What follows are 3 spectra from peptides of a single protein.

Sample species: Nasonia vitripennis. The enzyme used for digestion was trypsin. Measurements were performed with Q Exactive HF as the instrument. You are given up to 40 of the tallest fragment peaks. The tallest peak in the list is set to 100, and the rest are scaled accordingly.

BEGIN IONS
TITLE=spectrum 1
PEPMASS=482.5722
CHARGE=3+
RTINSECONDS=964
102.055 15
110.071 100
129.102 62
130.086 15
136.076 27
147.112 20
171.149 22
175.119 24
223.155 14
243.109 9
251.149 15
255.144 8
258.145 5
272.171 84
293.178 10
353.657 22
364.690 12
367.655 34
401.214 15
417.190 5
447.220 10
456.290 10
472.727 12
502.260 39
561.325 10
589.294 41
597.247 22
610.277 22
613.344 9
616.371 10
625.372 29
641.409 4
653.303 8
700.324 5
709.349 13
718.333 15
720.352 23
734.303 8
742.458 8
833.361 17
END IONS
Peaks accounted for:
y1	175.119
y2	272.171
y3	401.214
y4	502.260
y5	589.294
y6	718.333
y7	833.361
b5	613.344
b6 2+	364.690
b8 2+	472.727
y2-NH3	255.144
y6-H2O	700.324
imm(E)	102.055
imm(H)	110.071
imm(Y)	136.076
Peptide: AKHYLDESTEPR (confidence 98%)
Likely also present: HLDC(cam)AHVYGNEK [z=3] - y1 147.112, b2 251.149, y4 447.220, b5 597.247, y6 709.349, b6 734.303

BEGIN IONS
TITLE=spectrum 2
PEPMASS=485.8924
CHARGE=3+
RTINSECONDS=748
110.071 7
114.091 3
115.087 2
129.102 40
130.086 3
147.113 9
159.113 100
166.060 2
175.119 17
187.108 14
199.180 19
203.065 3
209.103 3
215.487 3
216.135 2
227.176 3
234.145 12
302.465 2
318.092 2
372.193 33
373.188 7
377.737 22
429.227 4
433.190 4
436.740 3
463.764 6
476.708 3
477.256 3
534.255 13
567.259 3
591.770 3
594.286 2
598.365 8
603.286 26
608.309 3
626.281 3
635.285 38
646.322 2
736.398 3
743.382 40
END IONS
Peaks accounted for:
y1	147.113
y2	234.145
y5	608.309
y6	736.398
y9 2+	534.255
y10 2+	591.770
y11 2+	635.285
b2	187.108
y1-H2O	129.102
y1-NH3	130.086
y2-H2O	216.135
y11-CH4SO 2+	603.286
y11-H2O 2+	626.281
a2	159.113
int SD	203.065
int SDD	318.092
Peptide: SVSDDSEKNM(ox)ISK (confidence 99%)

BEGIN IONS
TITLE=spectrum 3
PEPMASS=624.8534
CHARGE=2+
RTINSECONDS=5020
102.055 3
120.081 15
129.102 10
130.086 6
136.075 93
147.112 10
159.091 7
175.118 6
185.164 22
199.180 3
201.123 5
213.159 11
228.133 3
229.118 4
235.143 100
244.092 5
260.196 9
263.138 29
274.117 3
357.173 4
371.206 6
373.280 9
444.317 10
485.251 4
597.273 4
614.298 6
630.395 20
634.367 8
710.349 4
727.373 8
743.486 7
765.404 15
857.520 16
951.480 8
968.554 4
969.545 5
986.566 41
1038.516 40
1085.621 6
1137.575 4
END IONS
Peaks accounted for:
y1	147.112
y2	260.196
y3	373.280
y4	444.317
y5	630.395
y6	743.486
y7	857.520
y8	986.566
b2	263.138
y1-H2O	129.102
y1-NH3	130.086
y8-H2O	968.554
y8-NH3	969.545
a2	235.143
int VE-CO	201.123
int NI	228.133
int VE	229.118
int EN	244.092
int ENI	357.173
int IWA	371.206
int NIWA	485.251
imm(E)	102.055
imm(Y)	136.075
imm(W)	159.091
Peptide: YVENIWALLK (confidence 99%)
Likely also present: IVSWMQAFIR [z=2] - y1 175.118, b2 213.159, y5 634.367, y6 765.404, y7 951.480, y8 1038.516

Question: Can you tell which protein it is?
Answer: Cullin family profile domain-containing protein (100123007, A0A7M7HA55).

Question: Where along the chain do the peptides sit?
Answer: YVENIWALLK (48-57), AKHYLDESTEPR (267-278), SVSDDSEKNMISK (465-477).

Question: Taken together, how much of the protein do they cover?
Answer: Coverage = 35/797 residues = 4%.